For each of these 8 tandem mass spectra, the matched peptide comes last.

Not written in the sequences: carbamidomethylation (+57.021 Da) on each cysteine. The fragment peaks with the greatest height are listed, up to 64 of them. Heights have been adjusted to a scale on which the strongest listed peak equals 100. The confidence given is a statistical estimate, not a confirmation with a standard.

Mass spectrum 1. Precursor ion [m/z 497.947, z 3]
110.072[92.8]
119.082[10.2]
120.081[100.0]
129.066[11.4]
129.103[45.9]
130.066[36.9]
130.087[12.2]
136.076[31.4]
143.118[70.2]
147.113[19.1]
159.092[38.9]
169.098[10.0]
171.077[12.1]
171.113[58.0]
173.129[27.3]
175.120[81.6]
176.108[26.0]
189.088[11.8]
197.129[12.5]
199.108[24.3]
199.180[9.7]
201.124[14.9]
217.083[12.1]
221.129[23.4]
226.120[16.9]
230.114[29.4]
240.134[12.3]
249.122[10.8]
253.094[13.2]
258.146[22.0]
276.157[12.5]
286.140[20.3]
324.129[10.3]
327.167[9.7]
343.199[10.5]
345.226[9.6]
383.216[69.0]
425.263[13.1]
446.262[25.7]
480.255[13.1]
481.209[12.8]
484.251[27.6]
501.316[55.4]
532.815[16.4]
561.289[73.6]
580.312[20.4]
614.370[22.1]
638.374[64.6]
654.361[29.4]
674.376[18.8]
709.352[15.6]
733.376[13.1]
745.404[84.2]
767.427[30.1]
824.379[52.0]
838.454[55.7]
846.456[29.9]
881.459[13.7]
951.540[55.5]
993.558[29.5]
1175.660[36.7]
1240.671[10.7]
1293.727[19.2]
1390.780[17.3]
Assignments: 175.120 (y1 +R); 345.226 (y3 +LG); 501.316 (y5 +GV); 638.374 (y6 +H); 838.454 (y8 +AE); 951.540 (y9 +L); 532.815 (y10²⁺ +L); 1293.727 (y12 +TQ); 1390.780 (y13 +P); 199.108 (b2 +TP); 1175.660 (y11-NH3); 171.113 (a2); 324.129 (EHG internal); 327.167 (PTQ internal); 343.199 (TQL internal); 110.072 (immonium H)
Putative IDs:
1) TPTQLLAEHGVLGR | very high, 99%
Protein's organism: Streptomyces rimosus

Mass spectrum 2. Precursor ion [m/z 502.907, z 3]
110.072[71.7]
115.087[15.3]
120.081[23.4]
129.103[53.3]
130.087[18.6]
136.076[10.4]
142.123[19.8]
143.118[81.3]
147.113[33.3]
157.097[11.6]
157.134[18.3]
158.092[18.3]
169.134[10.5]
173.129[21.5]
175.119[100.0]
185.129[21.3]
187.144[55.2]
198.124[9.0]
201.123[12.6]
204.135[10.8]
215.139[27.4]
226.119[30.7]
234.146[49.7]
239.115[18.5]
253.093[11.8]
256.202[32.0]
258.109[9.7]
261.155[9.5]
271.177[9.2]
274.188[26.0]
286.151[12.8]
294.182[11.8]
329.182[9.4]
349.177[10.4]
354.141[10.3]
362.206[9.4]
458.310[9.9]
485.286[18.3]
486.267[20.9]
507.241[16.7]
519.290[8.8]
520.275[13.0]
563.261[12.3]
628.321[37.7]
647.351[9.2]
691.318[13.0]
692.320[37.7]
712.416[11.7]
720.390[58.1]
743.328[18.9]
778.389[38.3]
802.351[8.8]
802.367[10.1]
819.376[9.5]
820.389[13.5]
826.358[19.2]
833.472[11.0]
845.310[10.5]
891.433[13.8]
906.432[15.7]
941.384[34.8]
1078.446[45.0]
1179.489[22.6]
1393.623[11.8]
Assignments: 147.113 (y1 +K); 234.146 (y2 +S); 507.241 (y5 +SAD); 826.358 (y8 +GFD); 941.384 (y9 +D); 1078.446 (y10 +H); 1179.489 (y11 +T); 1393.623 (y13 +TI); 215.139 (b2 +LT); 129.103 (y1-H2O); 130.087 (y1-NH3); 187.144 (a2); 354.141 (THD internal); 110.072 (immonium H); 120.081 (immonium F)
Putative IDs:
1) LTITHDGFDSADSK | very high, 99%
Protein's organism: Streptomyces rimosus

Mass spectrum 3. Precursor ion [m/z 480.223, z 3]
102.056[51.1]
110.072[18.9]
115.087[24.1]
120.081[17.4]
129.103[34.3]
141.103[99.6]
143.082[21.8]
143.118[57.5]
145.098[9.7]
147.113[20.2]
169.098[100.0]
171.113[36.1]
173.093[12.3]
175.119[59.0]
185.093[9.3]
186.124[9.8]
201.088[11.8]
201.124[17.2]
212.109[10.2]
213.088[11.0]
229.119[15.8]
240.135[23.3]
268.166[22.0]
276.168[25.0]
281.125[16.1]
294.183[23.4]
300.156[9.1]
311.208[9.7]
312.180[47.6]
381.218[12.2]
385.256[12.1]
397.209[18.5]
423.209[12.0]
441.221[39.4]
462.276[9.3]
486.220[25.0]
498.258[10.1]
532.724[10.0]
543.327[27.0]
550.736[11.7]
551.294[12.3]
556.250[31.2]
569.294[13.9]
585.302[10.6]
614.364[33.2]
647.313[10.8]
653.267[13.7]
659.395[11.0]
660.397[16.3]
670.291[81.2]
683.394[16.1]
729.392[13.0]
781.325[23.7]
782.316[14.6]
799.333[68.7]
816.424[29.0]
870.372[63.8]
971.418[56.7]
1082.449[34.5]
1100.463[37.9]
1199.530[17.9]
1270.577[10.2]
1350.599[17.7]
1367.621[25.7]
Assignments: 175.119 (y1 +R); 312.180 (y2 +H); 441.221 (y3 +E); 556.250 (y4 +D); 670.291 (y5 +N); 799.333 (y6 +E); 870.372 (y7 +A); 971.418 (y8 +T); 1100.463 (y9 +E); 550.736 (y9²⁺); 1199.530 (y10 +V); 1270.577 (y11 +A); 1367.621 (y12 +P); 169.098 (b2 +AP); 240.135 (b3 +A); 569.294 (b6 +VET); 423.209 (y3-H2O); 212.109 (y3-H2O²⁺); 653.267 (y5-NH3); 781.325 (y6-H2O); 1082.449 (y9-H2O); 1350.599 (y12-NH3); 141.103 (a2); 143.118 (AV-CO internal); 145.098 (TA-CO internal); 171.113 (AV internal); 173.093 (TA internal); 201.088 (AE internal); 201.124 (VE-CO internal); 229.119 (VE internal); 268.166 (PAV internal); 300.156 (AVE internal); 397.209 (PAVE internal); 498.258 (PAVET internal); 102.056 (immonium E); 110.072 (immonium H)
Putative IDs:
1) APAVETAENDEHR | very high, 99%
Protein's organism: Streptomyces rimosus

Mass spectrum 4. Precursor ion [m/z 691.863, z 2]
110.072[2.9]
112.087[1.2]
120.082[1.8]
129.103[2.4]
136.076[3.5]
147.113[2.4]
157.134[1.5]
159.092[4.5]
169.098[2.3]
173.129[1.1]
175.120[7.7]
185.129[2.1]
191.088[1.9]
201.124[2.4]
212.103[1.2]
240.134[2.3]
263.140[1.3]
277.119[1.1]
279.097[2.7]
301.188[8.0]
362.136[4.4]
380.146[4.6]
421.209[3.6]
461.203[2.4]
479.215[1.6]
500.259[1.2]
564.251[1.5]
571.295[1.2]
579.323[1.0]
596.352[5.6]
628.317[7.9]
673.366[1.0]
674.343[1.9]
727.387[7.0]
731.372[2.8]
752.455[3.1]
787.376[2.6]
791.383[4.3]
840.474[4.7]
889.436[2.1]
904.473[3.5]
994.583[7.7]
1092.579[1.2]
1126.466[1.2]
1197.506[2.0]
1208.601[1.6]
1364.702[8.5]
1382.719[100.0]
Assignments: 175.120 (y1 +R); 596.352 (y5); 752.455 (y6 +R); 994.583 (y8 +LE); 787.376 (b6); 1208.601 (b10); 579.323 (y5-NH3); 1092.579 (y9-NH3); 1382.719 (precursor); 112.087 (immonium R-NH3); 159.092 (immonium W)
Putative IDs:
1) WSDLERPPLNR | high, 90%
Protein's organism: Streptomyces rimosus

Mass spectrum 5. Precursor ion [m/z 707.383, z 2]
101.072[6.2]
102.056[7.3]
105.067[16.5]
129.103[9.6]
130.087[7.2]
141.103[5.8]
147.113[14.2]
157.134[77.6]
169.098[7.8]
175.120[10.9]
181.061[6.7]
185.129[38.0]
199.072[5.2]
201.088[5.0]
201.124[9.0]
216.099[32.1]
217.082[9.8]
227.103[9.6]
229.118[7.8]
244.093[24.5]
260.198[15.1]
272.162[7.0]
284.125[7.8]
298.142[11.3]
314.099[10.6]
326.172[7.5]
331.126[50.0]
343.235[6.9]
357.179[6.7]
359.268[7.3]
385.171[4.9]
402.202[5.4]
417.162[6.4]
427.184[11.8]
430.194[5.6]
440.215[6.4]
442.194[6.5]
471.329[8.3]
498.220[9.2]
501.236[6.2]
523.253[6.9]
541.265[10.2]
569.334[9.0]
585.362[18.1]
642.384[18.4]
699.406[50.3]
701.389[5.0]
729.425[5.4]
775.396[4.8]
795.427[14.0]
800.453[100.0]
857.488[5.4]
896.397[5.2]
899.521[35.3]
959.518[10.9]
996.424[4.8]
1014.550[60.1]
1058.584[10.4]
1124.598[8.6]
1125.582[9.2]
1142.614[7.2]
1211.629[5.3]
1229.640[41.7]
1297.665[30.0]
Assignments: 147.113 (y1 +K); 260.198 (y2 +L); 359.268 (y3 +V); 585.362 (y5 +PE); 642.384 (y6 +G); 699.406 (y7 +G); 800.453 (y8 +T); 899.521 (y9 +V); 1014.550 (y10 +D); 1142.614 (y11 +Q); 1229.640 (y12 +S); 185.129 (b2 +AI); 272.162 (b3 +S); 129.103 (y1-H2O); 130.087 (y1-NH3); 1124.598 (y11-H2O); 1125.582 (y11-NH3); 1211.629 (y12-H2O); 498.220 (b5-NH3); 157.134 (a2); 201.124 (IS internal); 216.099 (SQ internal); 227.103 (PE internal); 229.118 (EV internal); 244.093 (QD internal); 284.125 (GPE internal); 326.172 (PEV internal); 331.126 (SQD internal); 430.194 (SQDV internal); 101.072 (immonium Q); 102.056 (immonium E)
Putative IDs:
1) AISQDVTGGPEVLK | very high, 99%
Protein's organism: Streptomyces rimosus

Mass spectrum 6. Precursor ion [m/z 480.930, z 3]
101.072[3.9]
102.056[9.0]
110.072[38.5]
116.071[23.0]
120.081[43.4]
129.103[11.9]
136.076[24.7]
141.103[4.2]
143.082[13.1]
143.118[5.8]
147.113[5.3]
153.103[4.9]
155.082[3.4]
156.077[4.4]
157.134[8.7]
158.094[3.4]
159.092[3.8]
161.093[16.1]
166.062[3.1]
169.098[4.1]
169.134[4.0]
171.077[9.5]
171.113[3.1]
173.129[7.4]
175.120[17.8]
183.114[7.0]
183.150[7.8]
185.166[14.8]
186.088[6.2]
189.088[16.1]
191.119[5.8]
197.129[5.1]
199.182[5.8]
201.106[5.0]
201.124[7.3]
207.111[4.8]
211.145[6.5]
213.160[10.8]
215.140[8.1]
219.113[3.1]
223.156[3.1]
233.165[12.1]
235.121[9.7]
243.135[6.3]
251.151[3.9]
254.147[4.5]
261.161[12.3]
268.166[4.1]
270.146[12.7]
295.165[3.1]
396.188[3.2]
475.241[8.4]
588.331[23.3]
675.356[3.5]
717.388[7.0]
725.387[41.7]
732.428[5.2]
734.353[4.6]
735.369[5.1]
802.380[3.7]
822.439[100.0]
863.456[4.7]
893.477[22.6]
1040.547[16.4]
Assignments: 175.120 (y1 +R); 475.241 (y3 +NW); 588.331 (y4 +L); 725.387 (y5 +H); 822.439 (y6 +P); 893.477 (y7 +A); 1040.547 (y8 +F); 189.088 (b2 +ST); 158.094 (y1-NH3); 171.077 (b2-H2O); 270.146 (b3-H2O); 161.093 (a2); 141.103 (AP-CO internal); 169.098 (AP internal); 173.129 (TV-CO internal); 183.114 (TV-H2O internal); 185.166 (VL-CO internal); 191.119 (FA-CO internal); 201.124 (TV internal); 213.160 (VL internal); 219.113 (FA internal); 223.156 (HL-CO internal); 233.165 (LF-CO internal); 235.121 (PH internal); 251.151 (HL internal); 261.161 (LF internal); 110.072 (immonium H); 120.081 (immonium F); 159.092 (immonium W)
Putative IDs:
1) STVLFAPHLNWR | very high, 99%
Protein's organism: Streptomyces rimosus

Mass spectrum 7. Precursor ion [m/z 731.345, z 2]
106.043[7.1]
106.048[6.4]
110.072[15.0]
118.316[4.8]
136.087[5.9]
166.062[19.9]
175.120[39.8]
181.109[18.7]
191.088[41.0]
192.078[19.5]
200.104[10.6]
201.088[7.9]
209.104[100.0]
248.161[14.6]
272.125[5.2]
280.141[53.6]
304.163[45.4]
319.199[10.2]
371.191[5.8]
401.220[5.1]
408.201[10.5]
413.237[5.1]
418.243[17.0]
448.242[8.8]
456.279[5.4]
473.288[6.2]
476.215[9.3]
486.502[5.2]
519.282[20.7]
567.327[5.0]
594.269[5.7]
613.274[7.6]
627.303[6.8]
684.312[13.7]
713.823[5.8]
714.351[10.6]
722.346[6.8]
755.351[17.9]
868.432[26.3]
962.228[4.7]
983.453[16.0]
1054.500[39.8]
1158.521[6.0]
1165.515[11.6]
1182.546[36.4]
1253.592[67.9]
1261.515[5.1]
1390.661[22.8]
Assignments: 175.120 (y1 +R); 304.163 (y2 +E); 476.215 (y4 +GD); 613.274 (y5 +H); 684.312 (y6 +A); 755.351 (y7 +A); 868.432 (y8 +L); 983.453 (y9 +D); 1054.500 (y10 +A); 1182.546 (y11 +Q); 1253.592 (y12 +A); 627.303 (y12²⁺); 1390.661 (y13 +H); 209.104 (b2 +AH); 280.141 (b3 +A); 408.201 (b4 +Q); 594.269 (b6 +AD); 1158.521 (b12); 1165.515 (y11-NH3); 181.109 (a2); 722.346 (precursor-H2O²⁺); 200.104 (AQ internal); 110.072 (immonium H)
Putative IDs:
1) AHAQADLAAHGDER | very high, 99%
Protein's organism: Streptomyces rimosus

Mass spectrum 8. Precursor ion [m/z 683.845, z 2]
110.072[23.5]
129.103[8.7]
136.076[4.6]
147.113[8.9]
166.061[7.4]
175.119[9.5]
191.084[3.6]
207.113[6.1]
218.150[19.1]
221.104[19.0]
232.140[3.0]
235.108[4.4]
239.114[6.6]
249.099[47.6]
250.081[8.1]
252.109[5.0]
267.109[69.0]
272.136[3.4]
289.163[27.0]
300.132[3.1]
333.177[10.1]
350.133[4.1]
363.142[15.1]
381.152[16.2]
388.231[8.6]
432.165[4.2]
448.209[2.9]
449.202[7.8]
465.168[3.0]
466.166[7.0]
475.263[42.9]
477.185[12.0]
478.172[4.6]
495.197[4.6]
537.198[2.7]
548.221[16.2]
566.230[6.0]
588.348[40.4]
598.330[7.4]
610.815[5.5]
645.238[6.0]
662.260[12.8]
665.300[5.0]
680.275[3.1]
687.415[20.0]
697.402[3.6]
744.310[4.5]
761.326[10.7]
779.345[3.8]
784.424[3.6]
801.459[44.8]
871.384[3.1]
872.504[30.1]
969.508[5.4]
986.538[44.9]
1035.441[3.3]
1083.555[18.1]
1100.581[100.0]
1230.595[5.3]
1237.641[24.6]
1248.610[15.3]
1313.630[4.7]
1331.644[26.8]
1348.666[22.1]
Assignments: 175.119 (y1 +R); 232.140 (y2 +G); 289.163 (y3 +G); 388.231 (y4 +V); 475.263 (y5 +S); 588.348 (y6 +I); 687.415 (y7 +V); 801.459 (y8 +N); 872.504 (y9 +A); 986.538 (y10 +N); 1100.581 (y11 +N); 1237.641 (y12 +H); 267.109 (b2 +EH); 381.152 (b3 +N); 495.197 (b4 +N); 566.230 (b5 +A); 680.275 (b6 +N); 779.345 (b7 +V); 272.136 (y3-NH3); 969.508 (y10-NH3); 1083.555 (y11-NH3); 610.815 (y12-NH3²⁺); 249.099 (b2-H2O); 363.142 (b3-H2O); 477.185 (b4-H2O); 478.172 (b4-NH3); 548.221 (b5-H2O); 662.260 (b6-H2O); 239.114 (a2); 252.109 (HN internal); 300.132 (NNA internal); 110.072 (immonium H)
Putative IDs:
1) EHNNANVISVGGR | very high, 99%
Protein's organism: Streptomyces rimosus

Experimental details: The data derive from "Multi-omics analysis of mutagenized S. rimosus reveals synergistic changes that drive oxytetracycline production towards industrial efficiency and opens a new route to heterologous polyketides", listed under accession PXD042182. The sample was prepared from Streptomyces rimosus subsp. rimosus. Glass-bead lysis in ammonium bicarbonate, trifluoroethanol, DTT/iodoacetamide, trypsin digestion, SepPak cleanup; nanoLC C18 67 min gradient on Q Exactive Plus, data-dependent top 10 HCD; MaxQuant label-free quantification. Proteins were proteolysed with trypsin. Fragment m/z values are singly charged equivalents where a charge could be assigned, and as recorded otherwise.